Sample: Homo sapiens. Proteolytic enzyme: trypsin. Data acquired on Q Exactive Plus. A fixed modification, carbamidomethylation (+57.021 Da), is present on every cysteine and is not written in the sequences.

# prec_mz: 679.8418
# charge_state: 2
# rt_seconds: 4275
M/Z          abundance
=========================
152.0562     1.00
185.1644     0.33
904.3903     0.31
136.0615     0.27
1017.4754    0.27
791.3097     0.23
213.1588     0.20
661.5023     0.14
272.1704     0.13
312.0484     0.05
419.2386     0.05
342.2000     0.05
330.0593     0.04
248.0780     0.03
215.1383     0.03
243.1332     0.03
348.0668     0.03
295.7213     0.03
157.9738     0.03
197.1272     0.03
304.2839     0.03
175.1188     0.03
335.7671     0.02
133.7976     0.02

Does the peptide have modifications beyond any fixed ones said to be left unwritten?
Yes. To be listed: phosphorylation on Y6.

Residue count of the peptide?
A total of 10 residues.

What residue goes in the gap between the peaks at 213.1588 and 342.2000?
Peak-to-peak difference 129.0412; matches glutamate (E), residue mass 129.0426.

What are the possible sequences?
VLEILY(+79.97)EFPR
Certainty: near certain

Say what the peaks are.
175.1188 is y1, 185.1644 is a2, 213.1588 is b2, 215.1383 is int LE-CO, 243.1332 is int LE, 272.1704 is y2, 342.2000 is b3, 419.2386 is y3, 791.3097 is y5, 904.3903 is y6, 1017.4754 is y7

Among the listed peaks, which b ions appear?
b2 and b3.

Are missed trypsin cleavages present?
None.

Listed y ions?
y1, y2, y3, y5, y6 and y7.

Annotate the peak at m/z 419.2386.
The peak at m/z 419.2386 comes from y3, that is, the last 3 residues (FPR), charge 1+.